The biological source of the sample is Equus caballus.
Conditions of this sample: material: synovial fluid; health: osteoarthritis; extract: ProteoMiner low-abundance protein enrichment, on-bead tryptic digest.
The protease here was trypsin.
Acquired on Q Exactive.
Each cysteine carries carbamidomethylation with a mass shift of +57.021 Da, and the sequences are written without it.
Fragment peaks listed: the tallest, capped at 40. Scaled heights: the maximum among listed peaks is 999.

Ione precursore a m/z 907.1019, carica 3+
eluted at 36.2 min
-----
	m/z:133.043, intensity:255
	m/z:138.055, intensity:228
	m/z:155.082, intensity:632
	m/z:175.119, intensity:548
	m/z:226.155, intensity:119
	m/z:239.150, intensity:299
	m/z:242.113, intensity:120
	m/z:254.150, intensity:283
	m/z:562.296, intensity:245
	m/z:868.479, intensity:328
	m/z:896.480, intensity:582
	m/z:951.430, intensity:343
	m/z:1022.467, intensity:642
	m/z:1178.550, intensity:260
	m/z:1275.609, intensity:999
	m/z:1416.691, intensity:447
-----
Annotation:
C(cam) immonium 133.043
int. PG 155.082
y1 175.119
b2-NH3 239.150
int. PGS 242.113
int. PGV 254.150
y6 562.296
a8 868.479
b8 896.480
y9 951.430
y10 1022.467
y12 1178.550
y13 1275.609
Assignment: VRPLAQCAPGSCFPGVACTQTASGAR (0.90)
Chemical formula: C112H183N37O36S3
Mass error: +1.8 ppm
Share of listed intensity explained: 87%
Backbone bonds with an ion: 7 of 25
Protein: Cartilage oligomeric matrix protein (COMP, F6U3D3)
Position in protein: 89-114
Organism: Equus caballus
Observed mass: 2718.284 Da
Peptide ends: one end was not made by the enzyme
Order not shown by the fragments: V1-A8, P9-F13, G15-V16, C18-Q20, T21-A25